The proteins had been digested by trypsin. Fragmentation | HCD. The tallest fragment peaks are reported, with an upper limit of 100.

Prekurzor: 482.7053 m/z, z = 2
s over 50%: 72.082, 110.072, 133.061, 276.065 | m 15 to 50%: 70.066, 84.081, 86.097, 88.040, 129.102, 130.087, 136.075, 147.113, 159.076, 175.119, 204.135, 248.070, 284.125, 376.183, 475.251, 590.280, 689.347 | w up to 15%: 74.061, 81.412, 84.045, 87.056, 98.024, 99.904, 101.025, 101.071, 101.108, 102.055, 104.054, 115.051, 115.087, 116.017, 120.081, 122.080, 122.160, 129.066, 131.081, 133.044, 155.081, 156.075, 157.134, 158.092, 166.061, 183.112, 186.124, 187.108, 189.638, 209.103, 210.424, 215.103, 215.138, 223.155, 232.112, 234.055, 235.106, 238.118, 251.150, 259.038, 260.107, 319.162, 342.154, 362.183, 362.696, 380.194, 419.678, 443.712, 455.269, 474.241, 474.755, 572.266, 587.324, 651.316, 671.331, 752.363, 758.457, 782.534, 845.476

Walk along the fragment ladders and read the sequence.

With m/z 482.7053 and charge 2+, the precursor has a neutral mass of 963.396 Da.

y series, read from the C-terminus, starting from water plus a proton (19.018):
y1 147.113: +128.095 = K
y2 204.135: +57.022 = G
y3 319.162: +115.027 = D
y4 376.183: +57.021 = G
y5 475.251: +99.068 = V
y6 590.280: +115.029 = D
y7 689.347: +99.067 = V
End of the y ladder to MH+: 275.06 = perhaps C(+57.02) + D (order unknown)

Together the steps give [gap 275.06]VDVGDGK, with each open stretch written as its mass.

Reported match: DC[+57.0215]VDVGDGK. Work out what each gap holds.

275.06 Da is DC[+57.0215], whose residues add up to 275.058.
Total: 963.397 Da calculated, 963.396 Da from the precursor.

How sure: near certain, 99%
Ions assigned:
147.113  y1
204.135  y2
319.162  y3
376.183  y4
475.251  y5
590.280  y6
689.347  y7
276.065  b2
129.102  y1-H2O
130.087  y1-NH3
186.124  y2-H2O
187.108  y2-NH3
572.266  y6-H2O
671.331  y7-H2O
88.040  a1
248.070  a2
72.082  imm(V)
84.081  imm(K-NH3)
101.108  imm(K)
133.044  imm(C(cam))